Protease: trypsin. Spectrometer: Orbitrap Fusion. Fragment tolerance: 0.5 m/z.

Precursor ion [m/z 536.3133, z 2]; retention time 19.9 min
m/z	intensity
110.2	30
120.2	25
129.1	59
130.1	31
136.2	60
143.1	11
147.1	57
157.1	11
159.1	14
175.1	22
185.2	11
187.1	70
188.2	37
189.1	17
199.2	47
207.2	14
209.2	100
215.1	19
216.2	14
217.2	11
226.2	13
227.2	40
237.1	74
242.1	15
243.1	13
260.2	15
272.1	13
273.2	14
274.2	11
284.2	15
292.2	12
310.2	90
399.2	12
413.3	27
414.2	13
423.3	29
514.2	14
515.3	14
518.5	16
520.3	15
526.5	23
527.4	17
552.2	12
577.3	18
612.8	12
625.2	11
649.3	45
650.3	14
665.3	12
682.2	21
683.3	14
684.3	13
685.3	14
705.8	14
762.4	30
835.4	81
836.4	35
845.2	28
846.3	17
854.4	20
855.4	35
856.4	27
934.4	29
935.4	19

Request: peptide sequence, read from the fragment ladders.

The precursor at m/z 536.3133 with charge 2+ has a neutral mass of 1070.612 Da.

y-ion ladder, read starting at the C-terminus, from H2O plus a proton (19.018):
y1 147.1: +128.1 = K/Q
y2 310.2: +163.1 = Y
y3 423.3: +113.1 = L/I
y4 552.2: +128.9 = E
y5 665.3: +113.1 = L/I
y7 835.4: +170.1 = tentatively A + V, or G + L/I, order unknown
y8 934.4: +99.0 = V
Gap between the last y ion and the whole peptide (MH+): 137.2 = H

With a proton (1.007) as the starting point, the b ladder from the N-terminus reads:
b2 237.1: +236.1 = tentatively H + V, order unknown
b(n) 520.3: +283.2 = tentatively P + W, order unknown
b(n) 649.3: +129.0 = E
b(n) 762.4: +113.1 = L/I
Subtract the last b ion from the whole peptide (MH+, less water): 291.2 = tentatively C(+57.02) + M, or K/Q + Y, order unknown

Reading, N- to C-terminus: HV[170.1]LELY(K/Q) (unresolved stretches are given as masses). Leu and Ile weigh the same, so both are written L.

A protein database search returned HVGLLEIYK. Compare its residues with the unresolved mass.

GL weighs 170.106, for the gap of 170.1.
The whole peptide comes to 1070.612 Da, against 1070.612 measured.

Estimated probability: 99%
Peak labels:
129.1 y1-H2O
136.2 imm(Y)
147.1 y1
209.2 a2
237.1 b2
292.2 y2-H2O
310.2 y2
423.3 y3
520.3 b5
552.2 y4
649.3 b6
650.3 b6 iso1
665.3 y5
762.4 b7
835.4 y7
836.4 y7 iso1
934.4 y8
935.4 y8 iso1